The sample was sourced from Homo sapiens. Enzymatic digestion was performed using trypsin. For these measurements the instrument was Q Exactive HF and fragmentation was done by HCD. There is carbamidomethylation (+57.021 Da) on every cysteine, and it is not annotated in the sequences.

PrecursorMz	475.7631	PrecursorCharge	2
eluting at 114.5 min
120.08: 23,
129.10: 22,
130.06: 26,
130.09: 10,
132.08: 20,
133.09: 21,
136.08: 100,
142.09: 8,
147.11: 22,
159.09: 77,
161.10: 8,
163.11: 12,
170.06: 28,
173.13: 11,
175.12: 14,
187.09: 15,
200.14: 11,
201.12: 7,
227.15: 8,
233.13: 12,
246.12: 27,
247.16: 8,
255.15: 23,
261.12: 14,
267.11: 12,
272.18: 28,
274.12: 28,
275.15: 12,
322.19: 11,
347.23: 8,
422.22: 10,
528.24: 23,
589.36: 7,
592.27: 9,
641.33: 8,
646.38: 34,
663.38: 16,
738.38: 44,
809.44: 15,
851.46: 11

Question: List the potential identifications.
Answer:
1. (ac)-VYGLESLK | 85%

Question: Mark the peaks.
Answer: y(1)-H2O+ at 129.10 | y(1)-NH3+ at 130.09 | immonium Y at 136.08 | b(1)+ at 142.09 | y(1)+ at 147.11 | y(3)+ at 347.23 | y(5)+ at 589.36 | y(6)+ at 646.38 | y(7)+ at 809.44

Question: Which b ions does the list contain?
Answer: b1.

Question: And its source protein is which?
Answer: Insulin receptor (INSR, P06213), residues 93 to 100.

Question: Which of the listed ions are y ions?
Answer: y1, y3, y5, y6 and y7.